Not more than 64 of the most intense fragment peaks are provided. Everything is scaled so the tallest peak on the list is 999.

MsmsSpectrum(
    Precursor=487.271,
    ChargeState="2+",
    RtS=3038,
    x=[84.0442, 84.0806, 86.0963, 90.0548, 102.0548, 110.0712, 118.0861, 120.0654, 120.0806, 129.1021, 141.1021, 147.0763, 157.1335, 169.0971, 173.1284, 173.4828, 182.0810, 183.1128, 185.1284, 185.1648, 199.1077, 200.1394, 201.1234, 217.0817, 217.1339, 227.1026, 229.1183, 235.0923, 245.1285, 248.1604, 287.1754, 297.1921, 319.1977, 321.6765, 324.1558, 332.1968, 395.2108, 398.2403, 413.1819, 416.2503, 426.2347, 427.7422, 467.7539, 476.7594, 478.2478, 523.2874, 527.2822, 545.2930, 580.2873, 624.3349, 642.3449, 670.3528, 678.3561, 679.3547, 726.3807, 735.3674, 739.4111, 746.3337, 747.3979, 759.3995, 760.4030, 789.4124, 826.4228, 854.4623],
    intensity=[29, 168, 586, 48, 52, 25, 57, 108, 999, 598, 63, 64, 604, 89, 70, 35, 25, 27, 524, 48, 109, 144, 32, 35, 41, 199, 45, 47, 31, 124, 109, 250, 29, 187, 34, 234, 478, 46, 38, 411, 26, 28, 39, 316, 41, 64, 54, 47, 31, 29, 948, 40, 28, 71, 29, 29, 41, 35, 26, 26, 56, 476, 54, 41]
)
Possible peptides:
  ALFPEPAKT [99%]
Modified residues: none | Explained intensity: 77% | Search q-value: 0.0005 | Stretches of unproven order: A1-L2
Interpreted peaks: Imm-F at 120.0806, y6 at 642.3449, a2 at 157.1335, Imm-L/I at 86.0963, b2 at 185.1284, y7++ at 395.2108, y7 at 789.4124, y4 at 416.2503, internal PAK at 297.1921, b3 at 332.1968, internal PE at 227.1026, y6++ at 321.6765, Imm-K-NH3 at 84.0806, internal AK at 200.1394, y2 at 248.1604, internal PE-CO at 199.1077, y1 at 120.0654, internal PA at 169.0971, internal PEPAK at 523.2874, internal PA-CO at 141.1021, y5-H2O at 527.2822, y1-H2O at 102.0548, y5 at 545.2930, y4-H2O at 398.2403, internal FP-CO at 217.1339, internal PEP at 324.1558, internal FP at 245.1285, b7 at 726.3807, y6-H2O at 624.3349, Imm-E-H2O at 84.0442, y3 at 319.1977, b8++ at 427.7422, internal EPAK at 426.2347

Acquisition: Sample organism: Homo sapiens. Sample conditions: run type: fraction series; strain: SK-N-MC expressing HLA-A*02:01; material: cells; health: Ewing sarcoma; treatment: interferon gamma; dose: 100 IU/mL; time: 24 h; extract: HLA class I peptides (bb7.2 immunoprecipitation); fraction: 7. Enzyme field: none; sample not digested. Measured on Orbitrap Fusion (HCD).